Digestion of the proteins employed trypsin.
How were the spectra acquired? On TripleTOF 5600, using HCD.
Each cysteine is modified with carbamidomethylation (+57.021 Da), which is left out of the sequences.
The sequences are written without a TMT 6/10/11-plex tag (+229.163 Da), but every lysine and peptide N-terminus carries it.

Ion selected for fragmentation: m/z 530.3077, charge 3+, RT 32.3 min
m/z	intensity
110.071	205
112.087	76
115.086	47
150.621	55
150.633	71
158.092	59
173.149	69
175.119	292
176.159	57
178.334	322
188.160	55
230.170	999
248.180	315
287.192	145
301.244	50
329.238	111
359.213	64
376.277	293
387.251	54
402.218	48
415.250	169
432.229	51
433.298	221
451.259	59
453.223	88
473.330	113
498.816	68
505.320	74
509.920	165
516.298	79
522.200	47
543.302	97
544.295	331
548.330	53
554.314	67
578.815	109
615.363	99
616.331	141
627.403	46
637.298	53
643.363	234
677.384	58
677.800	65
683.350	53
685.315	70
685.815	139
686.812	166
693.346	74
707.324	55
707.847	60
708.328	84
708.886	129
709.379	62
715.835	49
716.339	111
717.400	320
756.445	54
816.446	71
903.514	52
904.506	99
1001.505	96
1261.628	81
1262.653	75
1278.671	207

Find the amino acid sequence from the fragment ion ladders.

The precursor ion (m/z 530.3077, charge 3+) has a neutral mass of 1587.901 Da.

From the C-terminus, the y series, with water plus one proton (19.018) as its origin:
y1 376.277: +357.259 = K(+229.16)
y2 433.298: +57.021 = G
y3 548.330: +115.032 = D
Last y ion to whole peptide (MH+): 1040.58 = unidentified residues

Starting from a proton (1.007), the b series reads from the N-terminus:
b1 287.192: +286.185 = G with the terminal +229.16
b2 415.250: +128.058 = Q
b3 544.295: +129.045 = E
b4 643.363: +99.068 = V
b5 756.445: +113.082 = L/I

Across the two ladders, b 756.445 to the complement of y 548.330: 285.14 = a gap, perhaps E + R, or V + W

What the steps support is GQEVL{285.14}DGK; they leave the rest open. Read L as L or I.

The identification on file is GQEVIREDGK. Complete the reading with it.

The gap of 285.14 is RE, calculated 285.144.
Calculated mass 1587.899 Da; observed 1587.901 Da.

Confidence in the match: 0.99
What each peak is: intact tag (230.170); b3 (544.295); y1 (376.277); b4 (643.363); y2 (433.298); b2 (415.250); b1 (287.192); b8(2+) (578.815); a4 (615.363); a3 (516.298); imm R-NH3 (112.087); y5-NH3 (816.446); b5 (756.445); y3 (548.330)